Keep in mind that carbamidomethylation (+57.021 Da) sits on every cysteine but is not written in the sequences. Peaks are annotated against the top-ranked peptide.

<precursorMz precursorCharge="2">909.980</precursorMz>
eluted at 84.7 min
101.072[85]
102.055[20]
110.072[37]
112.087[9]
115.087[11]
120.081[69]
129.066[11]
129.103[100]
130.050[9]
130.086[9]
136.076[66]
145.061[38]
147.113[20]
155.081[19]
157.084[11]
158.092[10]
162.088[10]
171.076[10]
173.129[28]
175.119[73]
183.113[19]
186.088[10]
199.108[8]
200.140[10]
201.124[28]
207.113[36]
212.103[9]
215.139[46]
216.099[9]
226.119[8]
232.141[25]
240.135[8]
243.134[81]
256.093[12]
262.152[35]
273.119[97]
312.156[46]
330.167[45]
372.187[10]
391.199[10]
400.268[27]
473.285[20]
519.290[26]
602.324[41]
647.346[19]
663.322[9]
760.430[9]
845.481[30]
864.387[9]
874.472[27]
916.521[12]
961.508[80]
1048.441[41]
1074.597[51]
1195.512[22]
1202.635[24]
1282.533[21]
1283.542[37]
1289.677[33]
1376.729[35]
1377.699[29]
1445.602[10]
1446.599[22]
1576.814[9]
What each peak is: {"101.072": "Imm-Q", "243.134": "b2", "961.508": "y8", "175.119": "y1", "1074.597": "y9", "312.156": "b3-H2O", "215.139": "a2", "330.167": "b3", "262.152": "y2", "1376.729": "y12", "1289.677": "y11", "874.472": "y7", "519.290": "y4", "1202.635": "y10", "102.055": "Imm-E", "647.346": "y5", "391.199": "y3", "158.092": "y1-NH3", "112.087": "Imm-R-NH3", "1576.814": "y14", "760.430": "y6"}
Peptide call: IESLSSQLSNLQKESR
How sure: confident, 99%
Modifications: none
Intensity explained: 42%
Bond coverage: 14 of 15
Observed mass: 1817.945 Da

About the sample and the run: Taxon: Homo sapiens. Sample details: material: peripheral blood mononuclear cells; treatment: inflammatory stimulation plus dexamethasone; extract: nuclear proteins; method: Q Exactive LC-MS/MS. The sample was digested using trypsin. Dissociation method: HCD.